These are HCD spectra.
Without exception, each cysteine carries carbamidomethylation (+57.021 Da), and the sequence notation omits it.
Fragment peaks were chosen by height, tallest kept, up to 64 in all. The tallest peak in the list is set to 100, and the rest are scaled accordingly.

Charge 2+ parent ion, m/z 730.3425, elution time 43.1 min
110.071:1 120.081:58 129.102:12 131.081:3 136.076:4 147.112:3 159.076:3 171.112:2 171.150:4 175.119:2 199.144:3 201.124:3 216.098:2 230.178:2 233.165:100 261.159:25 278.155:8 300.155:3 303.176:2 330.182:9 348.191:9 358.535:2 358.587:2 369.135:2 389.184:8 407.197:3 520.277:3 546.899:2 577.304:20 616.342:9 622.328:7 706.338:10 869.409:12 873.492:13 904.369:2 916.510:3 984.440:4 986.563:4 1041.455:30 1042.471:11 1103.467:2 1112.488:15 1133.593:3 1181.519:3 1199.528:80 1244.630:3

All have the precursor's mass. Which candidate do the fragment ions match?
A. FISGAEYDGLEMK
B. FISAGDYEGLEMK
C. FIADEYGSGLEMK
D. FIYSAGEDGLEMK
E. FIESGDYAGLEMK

B fits best.

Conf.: secure, 99%
Peaks accounted for:
a2 233.17
y11 1199.53
imm(F) 120.08
y9 1041.46
b2 261.16
y5 577.30
y10 1112.49
y7 869.41
y1-H2O 129.10
y6 706.34
b3-H2O 330.18
b3 348.19
y2 278.16
y3-H2O 389.18
imm(Y) 136.08
y8 984.44
y4 520.28
int(SA) 159.08
int(IS) 201.12
y1 147.11
y3 407.20
y11-H2O 1181.52
int(SA-CO) 131.08
int(EGL) 300.16
int(GL) 171.11
int(SAG) 216.10